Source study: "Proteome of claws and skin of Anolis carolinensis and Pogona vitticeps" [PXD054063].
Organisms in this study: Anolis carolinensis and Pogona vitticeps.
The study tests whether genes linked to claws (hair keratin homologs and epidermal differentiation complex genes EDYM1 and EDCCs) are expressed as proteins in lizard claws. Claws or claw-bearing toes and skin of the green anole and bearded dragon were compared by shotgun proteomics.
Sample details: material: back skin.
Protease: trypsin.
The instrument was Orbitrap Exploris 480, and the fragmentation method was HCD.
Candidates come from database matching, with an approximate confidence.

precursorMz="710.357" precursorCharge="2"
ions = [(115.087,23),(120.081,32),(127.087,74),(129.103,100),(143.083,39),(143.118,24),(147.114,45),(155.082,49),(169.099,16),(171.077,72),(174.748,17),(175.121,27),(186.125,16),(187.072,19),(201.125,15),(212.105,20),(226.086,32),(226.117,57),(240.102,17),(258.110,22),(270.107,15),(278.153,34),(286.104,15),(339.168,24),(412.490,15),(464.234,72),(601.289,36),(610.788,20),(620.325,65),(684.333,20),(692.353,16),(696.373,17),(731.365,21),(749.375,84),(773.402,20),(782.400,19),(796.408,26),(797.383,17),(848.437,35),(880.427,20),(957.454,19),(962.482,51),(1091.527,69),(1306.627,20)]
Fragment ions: 129.103 [y1-H2O+]; 147.114 [y1+]; 201.125 [b2+]; 278.153 [y2+]; 464.234 [y3+]; 601.289 [y10-H2O++]; 620.325 [y5+]; 731.365 [y6-H2O+]; 749.375 [y6+]; 848.437 [y7+]; 962.482 [y8+]; 1091.527 [y9+]; 1306.627 [y11+]
Shortlist:
1) LSQENVEGVWMK 0.99
Modified residues: none; Elemental formula: C62H98N16O20S; Matched intensity: 44%; Taxon: Pogona vitticeps